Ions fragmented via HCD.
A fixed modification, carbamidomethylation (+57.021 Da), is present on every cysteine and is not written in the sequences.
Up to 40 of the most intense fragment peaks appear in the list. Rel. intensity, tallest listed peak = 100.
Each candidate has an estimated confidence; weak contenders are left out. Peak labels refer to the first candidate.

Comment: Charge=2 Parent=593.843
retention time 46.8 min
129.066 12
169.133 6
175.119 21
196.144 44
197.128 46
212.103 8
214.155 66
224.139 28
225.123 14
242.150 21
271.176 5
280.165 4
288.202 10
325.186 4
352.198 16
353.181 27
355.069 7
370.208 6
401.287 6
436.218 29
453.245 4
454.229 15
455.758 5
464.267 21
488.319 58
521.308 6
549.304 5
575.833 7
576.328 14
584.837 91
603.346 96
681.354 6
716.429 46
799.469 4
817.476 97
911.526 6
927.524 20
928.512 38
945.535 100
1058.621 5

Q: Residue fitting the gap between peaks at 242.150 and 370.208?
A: The interval measures 128.058 and matches glutamine (Q), residue mass 128.059.

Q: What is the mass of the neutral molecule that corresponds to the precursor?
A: Result 1185.671 Da; calc: (m/z − 1.00728) × 2.

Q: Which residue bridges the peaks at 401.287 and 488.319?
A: Measured gap 87.032 versus residue mass 87.032: a match to serine (S).

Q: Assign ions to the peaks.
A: y1 (175.119), a2 (214.155), b2-H2O (224.139), b2-NH3 (225.123), b2 (242.150), y2-NH3 (271.176), y2 (288.202), b3-H2O (352.198), b3-NH3 (353.181), b3 (370.208), y3 (401.287), b4-H2O (453.245), b4-NH3 (454.229), y8-H2O++ (464.267), y4 (488.319), precursor-H2O++ (584.837), y5 (603.346), b6-H2O (681.354), y6 (716.429), y7-H2O (799.469), y7 (817.476), y8-H2O (927.524), y8-NH3 (928.512), y8 (945.535), y9 (1058.621)

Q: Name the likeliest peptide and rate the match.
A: QIQTIDSLLR (0.99)

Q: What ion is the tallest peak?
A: The identity of the m/z 945.535 peak is y8: the last 8 residues (QTIDSLLR), charge 1+.

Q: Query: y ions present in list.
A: y1, y2, y3, y4, y5, y6, y7, y8 and y9.